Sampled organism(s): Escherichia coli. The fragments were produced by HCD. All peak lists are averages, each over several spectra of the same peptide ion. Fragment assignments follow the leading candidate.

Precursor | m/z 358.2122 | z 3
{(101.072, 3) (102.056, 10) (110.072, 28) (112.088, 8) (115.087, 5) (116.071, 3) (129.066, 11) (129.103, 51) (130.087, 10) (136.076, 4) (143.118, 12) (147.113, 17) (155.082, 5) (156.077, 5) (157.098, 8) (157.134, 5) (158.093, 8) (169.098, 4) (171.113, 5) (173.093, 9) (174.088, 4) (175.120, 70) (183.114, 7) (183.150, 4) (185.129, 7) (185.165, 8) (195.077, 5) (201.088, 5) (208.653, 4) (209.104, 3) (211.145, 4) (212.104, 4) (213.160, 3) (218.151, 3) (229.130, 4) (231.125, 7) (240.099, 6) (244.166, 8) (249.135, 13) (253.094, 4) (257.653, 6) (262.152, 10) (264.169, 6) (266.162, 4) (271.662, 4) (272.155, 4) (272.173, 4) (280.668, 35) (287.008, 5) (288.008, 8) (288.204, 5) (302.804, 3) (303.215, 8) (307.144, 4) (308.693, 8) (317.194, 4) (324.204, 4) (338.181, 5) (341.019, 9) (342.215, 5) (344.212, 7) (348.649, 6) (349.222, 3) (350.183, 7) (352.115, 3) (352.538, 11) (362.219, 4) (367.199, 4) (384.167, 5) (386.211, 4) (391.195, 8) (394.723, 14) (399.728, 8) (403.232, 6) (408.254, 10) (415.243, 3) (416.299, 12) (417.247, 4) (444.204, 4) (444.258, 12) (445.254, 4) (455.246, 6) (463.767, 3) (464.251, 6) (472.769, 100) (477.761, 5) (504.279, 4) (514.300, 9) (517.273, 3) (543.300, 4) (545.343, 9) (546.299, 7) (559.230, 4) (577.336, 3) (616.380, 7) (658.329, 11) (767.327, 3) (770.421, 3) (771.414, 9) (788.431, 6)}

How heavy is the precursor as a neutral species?
The value is 1071.615 Da, the product of (m/z − 1.00728) and 3.

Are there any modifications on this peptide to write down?
Modifications to report: none.

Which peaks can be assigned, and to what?
y1+ 175.12
y4++ 280.67
y5++ 338.18
y6++ 394.72
y7++ 444.26
y8++ 472.77
y1-NH3+ 158.09
y3-NH3+ 415.24
y4-NH3+ 543.30
y4-H2O++ 271.66
y4-NH3++ 272.16
y5-NH3+ 658.33
y6-NH3+ 771.41
y6-NH3++ 386.21
y8-H2O++ 463.77
y8-NH3++ 464.25
b2-NH3+ 169.10
precursor-NH3+++ 352.54
imm Q 101.07
imm R-NH3 112.09

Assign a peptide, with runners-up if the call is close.
- KGVLDQTRR, 0.99